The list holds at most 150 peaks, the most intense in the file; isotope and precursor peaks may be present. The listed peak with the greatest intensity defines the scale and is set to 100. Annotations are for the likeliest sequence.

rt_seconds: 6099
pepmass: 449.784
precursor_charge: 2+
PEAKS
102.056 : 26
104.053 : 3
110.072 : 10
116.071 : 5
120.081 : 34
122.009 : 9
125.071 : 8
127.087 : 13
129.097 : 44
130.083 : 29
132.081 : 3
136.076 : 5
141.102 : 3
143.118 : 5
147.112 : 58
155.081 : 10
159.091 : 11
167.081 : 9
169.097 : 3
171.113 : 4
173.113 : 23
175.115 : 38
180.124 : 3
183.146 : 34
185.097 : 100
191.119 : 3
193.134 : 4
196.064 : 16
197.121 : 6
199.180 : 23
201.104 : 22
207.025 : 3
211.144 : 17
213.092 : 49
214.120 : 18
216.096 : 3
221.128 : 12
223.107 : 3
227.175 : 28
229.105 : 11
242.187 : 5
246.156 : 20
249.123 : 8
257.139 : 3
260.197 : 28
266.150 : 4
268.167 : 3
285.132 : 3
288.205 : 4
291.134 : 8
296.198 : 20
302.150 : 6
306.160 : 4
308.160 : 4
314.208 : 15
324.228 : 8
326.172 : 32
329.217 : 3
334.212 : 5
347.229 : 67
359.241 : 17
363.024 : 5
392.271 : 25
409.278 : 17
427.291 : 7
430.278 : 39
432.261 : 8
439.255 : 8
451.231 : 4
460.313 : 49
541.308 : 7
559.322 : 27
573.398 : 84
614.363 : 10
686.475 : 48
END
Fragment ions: 147.112 -> y1 +K, 260.197 -> y2 +L, 347.229 -> y3 +S, 460.313 -> y4 +I, 573.398 -> y5 +L, 686.475 -> y6 +L, 392.271 -> y7(2+) +P, 326.172 -> b3 +DPL, 439.255 -> b4 +L, 242.187 -> y2-H2O, 329.217 -> y3-H2O, 308.160 -> b3-H2O, 296.198 -> internal-LIS-H2O, 314.208 -> internal-LIS, 324.228 -> internal-PLL, 427.291 -> internal-LLIS
Peptide call: DPLLISLK
Conf.: 99%
Competing matches: n/a
Elemental formula: C42H75N9O12 | Share of listed intensity explained: 35% | Cleavage: one end was not made by the enzyme

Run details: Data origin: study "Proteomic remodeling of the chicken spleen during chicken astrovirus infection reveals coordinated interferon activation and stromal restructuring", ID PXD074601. Species: Gallus gallus. The sample was digested using trypsin. Instrument: Q Exactive.